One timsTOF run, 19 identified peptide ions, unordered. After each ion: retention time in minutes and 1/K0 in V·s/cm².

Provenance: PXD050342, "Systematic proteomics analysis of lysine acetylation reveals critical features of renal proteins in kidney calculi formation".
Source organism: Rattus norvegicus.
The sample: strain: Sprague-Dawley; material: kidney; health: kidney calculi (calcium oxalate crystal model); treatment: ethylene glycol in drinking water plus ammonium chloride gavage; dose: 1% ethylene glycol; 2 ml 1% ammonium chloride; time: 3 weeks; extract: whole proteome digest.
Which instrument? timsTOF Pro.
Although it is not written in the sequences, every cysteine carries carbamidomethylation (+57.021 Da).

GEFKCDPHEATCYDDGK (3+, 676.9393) RT 13.5 min; 1/K0 = 0.890
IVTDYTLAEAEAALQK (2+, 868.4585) RT 69.8 min; 1/K0 = 1.214
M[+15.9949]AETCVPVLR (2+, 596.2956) RT 33.7 min; 1/K0 = 0.917
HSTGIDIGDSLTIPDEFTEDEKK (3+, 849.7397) RT 63.8 min; 1/K0 = 1.034
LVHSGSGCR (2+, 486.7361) RT 5.7 min; 1/K0 = 0.824
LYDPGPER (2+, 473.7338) RT 14.6 min; 1/K0 = 0.811
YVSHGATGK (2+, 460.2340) RT 5.1 min; 1/K0 = 0.811
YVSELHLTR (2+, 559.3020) RT 28.0 min; 1/K0 = 0.930
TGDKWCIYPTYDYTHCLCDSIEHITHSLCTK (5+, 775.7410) RT 78.0 min; 1/K0 = 0.960
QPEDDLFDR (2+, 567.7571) RT 33.2 min; 1/K0 = 0.891
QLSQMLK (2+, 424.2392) RT 23.5 min; 1/K0 = 0.816
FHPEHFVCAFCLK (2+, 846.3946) RT 50.4 min; 1/K0 = 1.140
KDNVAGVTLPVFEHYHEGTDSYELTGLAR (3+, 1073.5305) RT 65.7 min; 1/K0 = 1.151
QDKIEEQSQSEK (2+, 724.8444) RT 6.5 min; 1/K0 = 1.037
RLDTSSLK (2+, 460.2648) RT 10.6 min; 1/K0 = 0.855
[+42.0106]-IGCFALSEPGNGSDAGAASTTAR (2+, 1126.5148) RT 61.4 min; 1/K0 = 1.275
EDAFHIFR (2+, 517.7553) RT 44.8 min; 1/K0 = 0.868
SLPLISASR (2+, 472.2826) RT 41.8 min; 1/K0 = 0.849
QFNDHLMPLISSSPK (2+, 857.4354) RT 54.6 min; 1/K0 = 1.152